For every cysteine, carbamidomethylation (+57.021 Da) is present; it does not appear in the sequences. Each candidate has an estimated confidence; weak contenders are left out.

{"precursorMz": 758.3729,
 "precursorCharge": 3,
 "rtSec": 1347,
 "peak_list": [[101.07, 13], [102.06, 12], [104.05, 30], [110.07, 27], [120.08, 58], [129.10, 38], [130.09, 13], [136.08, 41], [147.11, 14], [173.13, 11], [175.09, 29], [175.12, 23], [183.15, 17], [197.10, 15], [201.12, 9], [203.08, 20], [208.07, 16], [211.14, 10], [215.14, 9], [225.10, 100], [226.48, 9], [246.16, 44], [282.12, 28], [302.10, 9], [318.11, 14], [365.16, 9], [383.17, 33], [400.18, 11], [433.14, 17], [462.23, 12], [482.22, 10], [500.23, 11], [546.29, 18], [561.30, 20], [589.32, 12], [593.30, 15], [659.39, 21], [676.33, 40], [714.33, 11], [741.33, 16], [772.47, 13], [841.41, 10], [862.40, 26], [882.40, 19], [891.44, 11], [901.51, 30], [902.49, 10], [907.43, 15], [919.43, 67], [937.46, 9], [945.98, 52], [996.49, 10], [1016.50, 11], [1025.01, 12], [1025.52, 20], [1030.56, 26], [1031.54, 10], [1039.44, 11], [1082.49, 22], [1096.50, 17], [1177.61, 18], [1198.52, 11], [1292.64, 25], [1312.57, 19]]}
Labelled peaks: E immonium at 102.06 | H immonium at 110.07 | F immonium at 120.08 | y1-H2O at 129.10 | y1-NH3 at 130.09 | y1 at 147.11 | int. LS-CO at 173.13 | int. PL-CO at 183.15 | a2 at 197.10 | int. LS at 201.12 | int. PL at 211.14 | b2 at 225.10 | b3 at 282.12 | b4-H2O at 365.16 | b4 at 383.17 | b10-H2O 2+ at 482.22 | y4 at 546.29 | y9 2+ at 589.32 | b6 at 593.30 | y5 at 659.39 | y6 at 772.47 | b9 at 882.40 | y7 at 901.51 | y16-NH3 2+ at 937.46 | y16 2+ at 945.98 | y17 2+ at 996.49 | y18-NH3 2+ at 1016.50 | y18 2+ at 1025.01 | y18 2+ 13C at 1025.52 | y8 at 1030.56 | b11 at 1096.50 | y9 at 1177.61 | y10 at 1292.64
Match: SHGTPLSSDVDFEEIIRNEK, confident
Elemental formula: C97H153N27O36 | Theoretical neutral mass: 2272.0972 Da | Precursor mass error: -0.1 ppm | Explained intensity: 55% | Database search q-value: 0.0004 | Protein: Ribosome biogenesis ATPase RIX7 (RIX7, Q07844) | Location: 716-735 | Order not shown by the fragments: S1-H2, P5-L6, S7-D9, R17-E19

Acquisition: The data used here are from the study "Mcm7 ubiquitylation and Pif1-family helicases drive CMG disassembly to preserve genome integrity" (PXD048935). Biological source: Saccharomyces cerevisiae. Recorded for this sample: strain: W303 background; material: cell extract immunoprecipitate; time: mid S-phase; extract: IgG immunoprecipitation, gel lane cut into 40 slices. Digestion protease: trypsin. The data come from Orbitrap Exploris 480.